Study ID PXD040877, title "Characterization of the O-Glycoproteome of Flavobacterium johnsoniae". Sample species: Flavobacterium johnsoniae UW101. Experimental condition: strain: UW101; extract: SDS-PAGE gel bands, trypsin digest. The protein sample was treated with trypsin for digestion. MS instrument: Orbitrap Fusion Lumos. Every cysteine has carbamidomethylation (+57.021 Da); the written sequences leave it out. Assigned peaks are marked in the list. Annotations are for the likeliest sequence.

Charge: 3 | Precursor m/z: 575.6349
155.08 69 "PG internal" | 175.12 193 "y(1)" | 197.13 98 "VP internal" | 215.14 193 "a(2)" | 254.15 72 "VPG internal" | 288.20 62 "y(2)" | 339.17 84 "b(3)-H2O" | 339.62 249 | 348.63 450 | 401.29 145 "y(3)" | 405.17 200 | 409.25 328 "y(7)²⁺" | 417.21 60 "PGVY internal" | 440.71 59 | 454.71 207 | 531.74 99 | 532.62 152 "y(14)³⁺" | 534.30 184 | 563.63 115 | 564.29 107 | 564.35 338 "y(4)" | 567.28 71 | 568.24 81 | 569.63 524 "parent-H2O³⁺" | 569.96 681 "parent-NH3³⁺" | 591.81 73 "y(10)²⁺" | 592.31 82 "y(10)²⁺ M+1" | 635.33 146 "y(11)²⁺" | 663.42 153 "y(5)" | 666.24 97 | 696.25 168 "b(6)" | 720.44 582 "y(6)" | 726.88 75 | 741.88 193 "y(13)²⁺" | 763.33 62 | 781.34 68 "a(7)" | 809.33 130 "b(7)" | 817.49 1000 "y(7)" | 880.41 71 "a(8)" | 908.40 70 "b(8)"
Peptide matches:
#1 ELNVSDLVPGVYIIR, carrying a calcium ion in place of two protons (+37.947 Da) at an undetermined site (confidence 90%)
Observed mass: 1723.883 Da